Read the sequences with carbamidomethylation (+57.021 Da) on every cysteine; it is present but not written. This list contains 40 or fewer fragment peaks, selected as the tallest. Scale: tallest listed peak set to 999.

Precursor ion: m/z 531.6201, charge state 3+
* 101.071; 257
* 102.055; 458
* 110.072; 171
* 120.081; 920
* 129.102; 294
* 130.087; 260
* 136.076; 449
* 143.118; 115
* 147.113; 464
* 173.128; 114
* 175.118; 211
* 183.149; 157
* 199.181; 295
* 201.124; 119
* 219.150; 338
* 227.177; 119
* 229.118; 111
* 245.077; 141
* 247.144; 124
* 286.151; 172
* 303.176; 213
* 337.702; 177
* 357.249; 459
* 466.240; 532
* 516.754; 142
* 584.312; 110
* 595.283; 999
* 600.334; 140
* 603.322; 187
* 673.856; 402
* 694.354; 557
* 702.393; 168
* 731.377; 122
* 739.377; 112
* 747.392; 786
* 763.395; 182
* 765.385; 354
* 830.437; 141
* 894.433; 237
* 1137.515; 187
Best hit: VFERAVQYNEPLK
Reliability: 0.99
Also possible: none found
Calculated monoisotopic mass: 1591.8358 Da | Precursor error: +1.6 ppm | Matched intensity: 53% | Backbone bonds with an ion: 8 of 12
Fragment annotation: y1 = 147.113; y3 = 357.249; y5 = 600.334; y6 = 763.395; y11 2+ = 673.856; y12 2+ = 747.392; b2 = 247.144; b5 = 603.322; b6 = 702.393; y1-H2O = 129.102; y1-NH3 = 130.087; a2 = 219.150; internal ER = 286.151; imm. Q = 101.071; imm. E = 102.055; imm. F = 120.081; imm. Y = 136.076

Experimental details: The sample comes from Homo sapiens. Sample details: method: Q Exactive, LC-MS/MS. The sample was digested using trypsin. The peptide ions were fragmented by HCD.